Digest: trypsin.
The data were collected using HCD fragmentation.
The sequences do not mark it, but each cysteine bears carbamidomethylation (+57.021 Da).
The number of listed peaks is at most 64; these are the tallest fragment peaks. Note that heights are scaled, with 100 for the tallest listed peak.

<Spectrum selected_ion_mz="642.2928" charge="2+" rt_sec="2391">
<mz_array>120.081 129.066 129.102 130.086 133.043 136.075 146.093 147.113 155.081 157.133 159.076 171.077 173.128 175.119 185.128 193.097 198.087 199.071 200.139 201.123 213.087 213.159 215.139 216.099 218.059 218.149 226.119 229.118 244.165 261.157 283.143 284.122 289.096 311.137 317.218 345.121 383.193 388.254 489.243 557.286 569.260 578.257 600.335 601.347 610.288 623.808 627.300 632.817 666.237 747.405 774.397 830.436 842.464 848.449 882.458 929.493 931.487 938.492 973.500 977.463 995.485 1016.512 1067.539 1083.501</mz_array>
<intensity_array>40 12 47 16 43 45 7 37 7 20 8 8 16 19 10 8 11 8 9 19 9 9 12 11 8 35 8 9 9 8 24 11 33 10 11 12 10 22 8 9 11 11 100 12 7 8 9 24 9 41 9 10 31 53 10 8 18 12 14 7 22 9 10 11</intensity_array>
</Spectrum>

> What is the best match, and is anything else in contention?
AGCM[+15.9949]TFPDAVAK
How sure: 0.99

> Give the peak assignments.
120.081 -> immonium F | 129.066 -> b2 | 129.102 -> y1-H2O | 130.086 -> y1-NH3 | 133.043 -> immonium C(cam) | 147.113 -> y1 | 200.139 -> y2-H2O | 201.123 -> y2-NH3 | 213.087 -> int PD | 218.059 -> int GC | 218.149 -> y2 | 284.122 -> int PDA | 289.096 -> b3 | 317.218 -> y3 | 383.193 -> int PDAV | 388.254 -> y4 | 489.243 -> y9-H2O²⁺ | 569.260 -> y10-H2O²⁺ | 578.257 -> y10²⁺ | 600.335 -> y6 | 610.288 -> prec-CH4SO²⁺ | 666.237 -> b6-H2O | 747.405 -> y7 | 830.436 -> y8-H2O | 848.449 -> y8 | 931.487 -> y9-CH4SO | 995.485 -> y9

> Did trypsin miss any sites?
No.

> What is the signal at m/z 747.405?
The ion observed at m/z 747.405 is y7. It represents the last 7 residues (FPDAVAK), charge 1+.

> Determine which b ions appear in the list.
b2 and b3.